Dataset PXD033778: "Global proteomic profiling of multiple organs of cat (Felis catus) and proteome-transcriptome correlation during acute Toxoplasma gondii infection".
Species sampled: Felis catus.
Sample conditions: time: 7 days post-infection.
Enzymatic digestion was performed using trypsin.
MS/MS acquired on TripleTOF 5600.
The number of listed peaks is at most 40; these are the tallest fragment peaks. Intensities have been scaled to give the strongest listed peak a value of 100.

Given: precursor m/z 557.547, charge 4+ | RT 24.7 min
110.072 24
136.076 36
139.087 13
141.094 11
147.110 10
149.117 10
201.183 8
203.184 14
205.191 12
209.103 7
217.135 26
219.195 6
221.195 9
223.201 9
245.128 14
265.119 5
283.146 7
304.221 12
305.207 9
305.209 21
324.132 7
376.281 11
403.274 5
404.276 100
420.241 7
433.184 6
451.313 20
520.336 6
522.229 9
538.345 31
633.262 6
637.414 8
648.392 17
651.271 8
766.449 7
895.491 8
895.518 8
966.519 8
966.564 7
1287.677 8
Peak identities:
  451.31 y(1) +K(itraq8)
  538.35 y(2) +S
  637.41 y(3) +V
  766.45 y(4) +E
  895.49 y(5) +E
  966.52 y(6) +A
  1287.68 y(9) +PSH
  404.28 b(1) +(itraq8)-V
  648.39 b(3) +PF
  520.34 y(2)-H2O
  376.28 a(1)
  209.10 int HA
  522.23 int PSHAE
  110.07 imm(H)
  136.08 imm(Y)
  305.21 whole tag
Peptide matches:
#1 (itraq8)-VPFYEPSHAEEVSK(itraq8) - 99%
Modified residues: an iTRAQ 8-plex tag on the N-terminus and an iTRAQ 8-plex tag on K14 | Chemical formula: C88[13C]14H155N23[15N]2O30 | Explained intensity: 58% | Bond coverage: 9 of 13 | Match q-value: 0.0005 | Measured neutral mass: 2226.159 Da